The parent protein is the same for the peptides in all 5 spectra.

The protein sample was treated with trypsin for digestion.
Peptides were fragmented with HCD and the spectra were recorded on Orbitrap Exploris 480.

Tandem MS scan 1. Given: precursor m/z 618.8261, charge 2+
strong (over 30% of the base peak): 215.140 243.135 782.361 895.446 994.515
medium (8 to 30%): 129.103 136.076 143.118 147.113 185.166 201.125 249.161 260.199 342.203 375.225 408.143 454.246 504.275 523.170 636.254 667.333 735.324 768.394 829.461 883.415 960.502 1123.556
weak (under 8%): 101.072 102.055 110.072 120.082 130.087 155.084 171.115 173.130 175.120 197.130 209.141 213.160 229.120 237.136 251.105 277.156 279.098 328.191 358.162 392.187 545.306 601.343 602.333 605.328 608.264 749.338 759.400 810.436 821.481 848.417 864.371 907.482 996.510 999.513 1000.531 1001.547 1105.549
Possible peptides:
1. IEVIDYEDIK - high, 99%
Peak assignments: 102.055 immonium E | 129.103 y1-H2O | 130.087 y1-NH3 | 136.076 immonium Y | 147.113 y1 | 185.166 internal VI-CO | 201.125 internal EV-CO | 213.160 internal VI | 215.140 a2 | 229.120 internal EV | 243.135 b2 | 251.105 internal DY-CO | 260.199 y2 | 279.098 internal DY | 328.191 internal VID | 342.203 b3 | 358.162 internal EDI | 375.225 y3 | 392.187 internal IDY | 408.143 internal DYE | 523.170 internal DYED | 667.333 y5 | 782.361 y6 | 895.446 y7 | 994.515 y8 | 1105.549 y9-H2O | 1123.556 y9
Likely also present: EILDYTDITR (2+), giving 175.120 y1 | 605.328 y5 | 768.394 y6 | 883.415 y7 | 996.510 y8

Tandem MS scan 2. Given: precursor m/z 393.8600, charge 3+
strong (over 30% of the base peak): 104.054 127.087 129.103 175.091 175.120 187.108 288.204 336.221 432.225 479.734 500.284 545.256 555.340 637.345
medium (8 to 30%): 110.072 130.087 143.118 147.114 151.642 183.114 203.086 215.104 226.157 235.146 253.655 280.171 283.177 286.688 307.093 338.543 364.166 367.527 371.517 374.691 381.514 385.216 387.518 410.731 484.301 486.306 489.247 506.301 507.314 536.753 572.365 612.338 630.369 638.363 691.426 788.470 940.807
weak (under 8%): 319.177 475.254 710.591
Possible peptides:
1. AMNPEHPDLR - high, 99%
Peak assignments: 104.054 immonium M | 110.072 immonium H | 175.091 a2 | 175.120 y1 | 203.086 b2 | 288.204 y2 | 319.177 y5 2+ | 364.166 internal PEH | 374.691 y6-H2O 2+ | 432.225 y7 2+ | 489.247 y8 2+ | 500.284 y4 | 637.345 y5

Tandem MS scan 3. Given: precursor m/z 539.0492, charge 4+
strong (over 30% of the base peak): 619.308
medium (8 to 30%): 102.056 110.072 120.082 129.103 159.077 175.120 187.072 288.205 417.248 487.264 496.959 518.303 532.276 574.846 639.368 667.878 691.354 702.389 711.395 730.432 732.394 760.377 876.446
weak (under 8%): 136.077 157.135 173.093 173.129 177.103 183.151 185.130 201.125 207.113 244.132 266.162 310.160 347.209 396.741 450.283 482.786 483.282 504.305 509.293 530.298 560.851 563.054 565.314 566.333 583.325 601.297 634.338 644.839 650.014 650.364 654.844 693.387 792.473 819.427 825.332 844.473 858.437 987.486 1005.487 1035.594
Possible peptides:
1. HKLADKVTAALEGSLSDELR - high, 99%
Peak assignments: 102.056 immonium E | 110.072 immonium H | 157.135 internal LA-CO | 159.077 internal AD-CO | 173.093 internal TA | 173.129 internal VT-CO | 175.120 y1 | 185.130 internal LA | 187.072 internal AD | 201.125 internal VT | 244.132 internal DK | 266.162 b2 | 288.205 y2 | 310.160 y5 2+ | 347.209 b6 2+ | 396.741 b7 2+ | 417.248 y3 | 450.283 b4 | 482.786 b9 2+ | 509.293 b10-H2O 2+ | 518.303 b10 2+ | 530.298 y15 3+ | 532.276 y4 | 565.314 b5 | 566.333 b11-NH3 2+ | 574.846 b11 2+ | 601.297 y5-H2O | 619.308 y5 | 639.368 b12 2+ | 667.878 b13 2+ | 702.389 b14-H2O 2+ | 711.395 b14 2+ | 732.394 y6 | 792.473 b7 | 819.427 y7 | 858.437 y8-H2O | 876.446 y8 | 987.486 y9-H2O | 1005.487 y9 | 1035.594 b10

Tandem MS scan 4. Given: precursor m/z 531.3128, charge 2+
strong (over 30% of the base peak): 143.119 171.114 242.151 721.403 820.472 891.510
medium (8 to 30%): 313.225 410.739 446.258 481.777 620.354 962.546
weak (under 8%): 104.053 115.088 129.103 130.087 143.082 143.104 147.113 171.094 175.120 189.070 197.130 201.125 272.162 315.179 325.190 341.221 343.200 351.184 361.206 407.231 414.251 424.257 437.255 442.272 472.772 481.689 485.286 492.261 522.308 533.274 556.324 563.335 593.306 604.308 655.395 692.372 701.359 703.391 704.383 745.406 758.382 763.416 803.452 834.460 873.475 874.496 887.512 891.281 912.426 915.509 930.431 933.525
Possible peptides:
1. VAAVTGRPYK - high, 99%
Peak assignments: 115.088 internal AA-CO | 129.103 y1-H2O | 130.087 y1-NH3 | 143.082 internal AA | 143.119 a2 | 147.113 y1 | 171.114 b2 | 201.125 internal VT | 242.151 b3 | 272.162 internal AVT | 313.225 a4 | 315.179 internal TGR | 341.221 b4 | 343.200 internal AAVT | 361.206 y6 2+ | 407.231 y3 | 410.739 y7 2+ | 414.251 internal VTGR | 424.257 b5-H2O | 437.255 y8-H2O 2+ | 442.272 b5 | 446.258 y8 2+ | 472.772 y9-H2O 2+ | 481.777 y9 2+ | 522.308 precursor-H2O 2+ | 563.335 y4 | 620.354 y5 | 655.395 b7 | 703.391 y6-H2O | 704.383 y6-NH3 | 721.403 y6 | 803.452 y7-NH3 | 820.472 y7 | 887.512 a9 | 891.510 y8 | 915.509 b9 | 962.546 y9

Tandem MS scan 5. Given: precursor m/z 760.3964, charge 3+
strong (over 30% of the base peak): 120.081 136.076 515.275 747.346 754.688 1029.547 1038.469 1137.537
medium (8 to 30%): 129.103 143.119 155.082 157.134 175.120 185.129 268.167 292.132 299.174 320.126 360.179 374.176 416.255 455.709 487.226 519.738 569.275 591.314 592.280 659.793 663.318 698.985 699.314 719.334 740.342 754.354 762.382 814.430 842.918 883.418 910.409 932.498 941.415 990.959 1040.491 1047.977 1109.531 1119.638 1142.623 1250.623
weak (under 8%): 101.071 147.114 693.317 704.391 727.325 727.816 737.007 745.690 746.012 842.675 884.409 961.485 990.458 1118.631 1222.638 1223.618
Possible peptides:
1. ERSNPYYQVLPGIVAAQMDK - high, 99%
Peak assignments: 101.071 immonium Q | 129.103 y1-H2O | 136.076 immonium Y | 147.114 y1 | 155.082 internal PG | 268.167 internal LPG | 292.132 internal YQ | 374.176 b6 2+ | 455.709 b7 2+ | 487.226 b4 | 515.275 y10 2+ | 519.738 b8 2+ | 569.275 b9 2+ | 592.280 y5 | 663.318 y6 | 747.346 b6 | 762.382 y7 | 910.409 b7 | 932.498 y9 | 1029.547 y10 | 1038.469 b8 | 1137.537 b9 | 1142.623 y11 | 1250.623 b10

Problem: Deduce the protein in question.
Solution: Pyruvate:ferredoxin oxidoreductase (nifJ, A0A4P6HK05, Solidesulfovibrio carbinolicus).

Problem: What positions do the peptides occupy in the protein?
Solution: IEVIDYEDIK (183-192), AMNPEHPDLR (207-216), ERSNPYYQVLPGIVAAQMDK (230-249), VAAVTGRPYK (250-259), HKLADKVTAALEGSLSDELR (888-907).

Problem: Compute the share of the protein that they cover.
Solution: covered=70; length=1213 residues; coverage=6%